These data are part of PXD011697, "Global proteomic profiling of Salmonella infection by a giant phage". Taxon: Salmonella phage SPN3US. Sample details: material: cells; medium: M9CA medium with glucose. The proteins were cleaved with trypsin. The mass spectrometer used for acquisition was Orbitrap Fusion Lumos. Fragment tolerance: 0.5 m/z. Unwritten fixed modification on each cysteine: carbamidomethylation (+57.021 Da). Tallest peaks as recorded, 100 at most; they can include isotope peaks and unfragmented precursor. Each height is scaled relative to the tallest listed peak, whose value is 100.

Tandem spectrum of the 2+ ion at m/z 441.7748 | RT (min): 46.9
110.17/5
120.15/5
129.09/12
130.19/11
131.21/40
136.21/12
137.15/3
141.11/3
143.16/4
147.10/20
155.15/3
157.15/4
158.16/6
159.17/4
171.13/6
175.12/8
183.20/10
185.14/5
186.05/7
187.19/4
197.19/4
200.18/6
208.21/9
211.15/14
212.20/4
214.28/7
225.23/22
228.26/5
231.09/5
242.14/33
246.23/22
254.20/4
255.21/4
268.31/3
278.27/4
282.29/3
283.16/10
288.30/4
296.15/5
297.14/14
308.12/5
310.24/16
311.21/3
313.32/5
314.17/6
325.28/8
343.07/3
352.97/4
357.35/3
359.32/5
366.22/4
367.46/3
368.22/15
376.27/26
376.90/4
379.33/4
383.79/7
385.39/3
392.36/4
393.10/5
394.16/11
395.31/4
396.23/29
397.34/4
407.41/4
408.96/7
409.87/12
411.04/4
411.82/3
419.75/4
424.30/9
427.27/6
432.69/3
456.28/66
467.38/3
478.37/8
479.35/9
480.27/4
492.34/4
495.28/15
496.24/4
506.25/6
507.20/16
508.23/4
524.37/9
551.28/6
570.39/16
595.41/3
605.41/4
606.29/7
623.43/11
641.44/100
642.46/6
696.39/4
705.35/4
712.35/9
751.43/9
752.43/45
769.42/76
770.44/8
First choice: IQANPLVK, 99%
Modified residues: none; Chemical formula: C40H71N11O11; Precursor mass error: +1.8 ppm
Fragment annotation: 641.44 y6, 769.42 y7, 456.28 y4, 752.43 y7-NH3, 242.14 b2, 246.23 y2, 147.10 y1, 570.39 y5, 507.20 b5-NH3, 129.09 y1-H2O, 524.37 b5, 770.44 y7 M+1, 506.25 b5-H2O, 427.27 b4, 642.46 y6 M+1, 296.15 b3-NH3, 359.32 y3, 508.23 b5-NH3 M+1